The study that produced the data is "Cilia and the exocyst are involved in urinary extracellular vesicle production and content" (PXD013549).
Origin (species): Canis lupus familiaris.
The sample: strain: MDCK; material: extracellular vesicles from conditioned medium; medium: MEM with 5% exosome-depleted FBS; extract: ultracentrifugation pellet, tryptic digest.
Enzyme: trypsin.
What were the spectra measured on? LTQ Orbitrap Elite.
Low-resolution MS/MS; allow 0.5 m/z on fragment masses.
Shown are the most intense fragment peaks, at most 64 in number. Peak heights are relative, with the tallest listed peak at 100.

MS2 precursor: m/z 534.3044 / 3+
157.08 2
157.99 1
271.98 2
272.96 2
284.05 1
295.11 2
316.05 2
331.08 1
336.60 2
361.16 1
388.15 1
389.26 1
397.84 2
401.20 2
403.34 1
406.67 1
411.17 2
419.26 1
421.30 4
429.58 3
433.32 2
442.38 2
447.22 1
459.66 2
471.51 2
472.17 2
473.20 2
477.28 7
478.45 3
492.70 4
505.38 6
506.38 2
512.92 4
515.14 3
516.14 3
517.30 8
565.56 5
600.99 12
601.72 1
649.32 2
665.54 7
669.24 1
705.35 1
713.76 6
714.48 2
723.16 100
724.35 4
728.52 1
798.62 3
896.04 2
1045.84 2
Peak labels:
271.98	b3
477.28	b9-H2O++
517.30	y4
565.56	y9++
600.99	y10++
665.54	y11++
723.16	y12++
Best match: GVDEATIID[+57.0215]ILTKR, probability 65% / something unlisted, probability 35%